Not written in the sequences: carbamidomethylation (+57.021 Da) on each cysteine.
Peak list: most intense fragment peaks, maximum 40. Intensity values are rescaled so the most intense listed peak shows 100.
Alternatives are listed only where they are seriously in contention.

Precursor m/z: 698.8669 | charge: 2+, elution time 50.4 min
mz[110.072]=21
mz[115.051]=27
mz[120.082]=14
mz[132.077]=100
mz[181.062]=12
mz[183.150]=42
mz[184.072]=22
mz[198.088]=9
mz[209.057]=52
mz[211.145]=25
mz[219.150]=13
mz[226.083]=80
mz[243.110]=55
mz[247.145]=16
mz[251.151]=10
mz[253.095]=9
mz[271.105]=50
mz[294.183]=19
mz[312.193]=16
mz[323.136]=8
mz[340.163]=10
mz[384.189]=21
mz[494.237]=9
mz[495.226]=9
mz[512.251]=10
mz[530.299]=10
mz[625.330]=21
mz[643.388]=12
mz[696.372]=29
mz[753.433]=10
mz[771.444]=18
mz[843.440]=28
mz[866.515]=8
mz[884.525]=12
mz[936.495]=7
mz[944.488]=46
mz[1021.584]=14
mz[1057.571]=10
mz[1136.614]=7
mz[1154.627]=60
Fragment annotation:
| m/z | ion |
|---|---|
| 271.105 | y2 |
| 384.189 | y3 |
| 512.251 | y4 |
| 625.330 | y5 |
| 696.372 | y6 |
| 843.440 | y7 |
| 944.488 | y8 |
| 1057.571 | y9 |
| 1154.627 | y10 |
| 243.110 | b2 |
| 340.163 | b3 |
| 253.095 | y2-18 |
| 494.237 | y4-18 |
| 495.226 | y4-17 |
| 1136.614 | y10-18 |
| 226.083 | b2-17 |
| 323.136 | b3-17 |
| 183.150 | int. PL-28 |
| 211.145 | int. PL |
| 251.151 | int. LH |
| 294.183 | int. PLT-18 |
| 312.193 | int. PLT |
| 530.299 | int. PLTFA |
| 643.388 | int. PLTFAL |
| 110.072 | Imm-H |
| 120.082 | Imm-F |
Candidate peptides: {"NQPLTFALQLHD": "firm"}
PTMs: none
Elemental formula: C63H97N17O19
Taxon: Homo sapiens
Observed mass: 1395.719 Da

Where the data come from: The sample derives from Homo sapiens. Fragmented using HCD.